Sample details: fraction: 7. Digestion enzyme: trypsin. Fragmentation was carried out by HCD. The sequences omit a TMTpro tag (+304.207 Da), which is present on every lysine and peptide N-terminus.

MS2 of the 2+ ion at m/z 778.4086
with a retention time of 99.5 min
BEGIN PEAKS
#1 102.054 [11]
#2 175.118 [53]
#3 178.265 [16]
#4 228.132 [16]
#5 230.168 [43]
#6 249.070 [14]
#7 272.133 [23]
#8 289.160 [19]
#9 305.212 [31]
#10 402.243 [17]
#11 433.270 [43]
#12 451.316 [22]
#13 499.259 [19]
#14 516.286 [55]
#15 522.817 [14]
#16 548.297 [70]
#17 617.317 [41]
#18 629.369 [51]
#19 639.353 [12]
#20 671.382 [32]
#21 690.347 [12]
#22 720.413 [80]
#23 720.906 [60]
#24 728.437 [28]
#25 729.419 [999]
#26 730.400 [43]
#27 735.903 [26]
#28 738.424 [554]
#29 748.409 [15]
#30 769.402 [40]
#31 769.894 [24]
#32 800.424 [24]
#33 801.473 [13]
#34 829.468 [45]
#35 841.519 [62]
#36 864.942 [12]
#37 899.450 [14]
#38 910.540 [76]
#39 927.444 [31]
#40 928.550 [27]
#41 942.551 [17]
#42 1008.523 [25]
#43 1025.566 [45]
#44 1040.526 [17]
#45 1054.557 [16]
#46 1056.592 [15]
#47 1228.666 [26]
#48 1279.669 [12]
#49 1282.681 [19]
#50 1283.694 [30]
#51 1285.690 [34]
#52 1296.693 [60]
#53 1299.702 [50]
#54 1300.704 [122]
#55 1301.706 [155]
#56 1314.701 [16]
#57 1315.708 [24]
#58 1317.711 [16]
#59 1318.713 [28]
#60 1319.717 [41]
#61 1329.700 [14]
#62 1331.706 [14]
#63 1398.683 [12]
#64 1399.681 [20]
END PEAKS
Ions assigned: y1 175.12 | internal IN 228.13 | y2-NH3 272.13 | y2 289.16 | intact tag 305.21 | y3 402.24 | b1 433.27 | y4-NH3 499.26 | y4 516.29 | b2 548.30 | b3-H3PO4 617.32 | y5 629.37 | y6 728.44 | parent-H3PO4++ 729.42 | b4-H3PO4 730.40 | parent-H2O++ 769.40 | parent-NH3++ 769.89 | b5-H3PO4 829.47 | y7 841.52 | a5 899.45 | y8-H3PO4 910.54 | b5 927.44 | b6-H3PO4 942.55 | y8 1008.52 | y9-H3PO4 1025.57 | b6 1040.53 | b7-H3PO4 1056.59
Peptide candidates:
1. QDS[Phospho]LVINLNR - 0.99
PTMs: phosphorylation on S3 | Elemental formula: C57[13C]7H112N17[15N]2O23P | Theoretical neutral mass: 1554.8092 Da | Share of listed intensity explained: 53% | Bonds covered: 9 of 9